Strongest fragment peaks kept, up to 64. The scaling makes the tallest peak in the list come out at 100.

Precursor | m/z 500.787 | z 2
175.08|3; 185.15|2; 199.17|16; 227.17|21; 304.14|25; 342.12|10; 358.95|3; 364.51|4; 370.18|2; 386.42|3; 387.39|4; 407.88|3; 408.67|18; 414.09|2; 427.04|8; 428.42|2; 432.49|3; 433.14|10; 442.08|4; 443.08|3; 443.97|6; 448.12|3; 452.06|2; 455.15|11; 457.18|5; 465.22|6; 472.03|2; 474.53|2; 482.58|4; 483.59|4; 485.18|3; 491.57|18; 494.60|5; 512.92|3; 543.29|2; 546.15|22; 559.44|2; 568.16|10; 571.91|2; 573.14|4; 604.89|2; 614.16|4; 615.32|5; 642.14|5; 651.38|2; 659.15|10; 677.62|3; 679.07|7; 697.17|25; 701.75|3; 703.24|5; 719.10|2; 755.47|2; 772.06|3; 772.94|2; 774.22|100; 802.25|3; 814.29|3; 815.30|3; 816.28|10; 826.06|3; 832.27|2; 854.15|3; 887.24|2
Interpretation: IIDILEER (50%) or IIDLIEER (50%)
Mass alone cannot separate the I and L versions.
Precursor neutral mass: 999.559 Da
Ion assignments, taking the likeliest candidate: y1 175.08; a2 199.17; b2 227.17; y2 304.14; b3 342.12; y3 433.14; b4 455.15; prec-H2O++ 491.57; y4 546.15; b5 568.16; y5-NH3 642.14; y5 659.15; b6 697.17; y6 774.22; y7 887.24

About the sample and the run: Proteolytic enzyme: trypsin. Mass spectrometer Orbitrap Fusion Lumos, fragmentation CID. Fragments were measured at unit resolution, so match them within 0.5 m/z.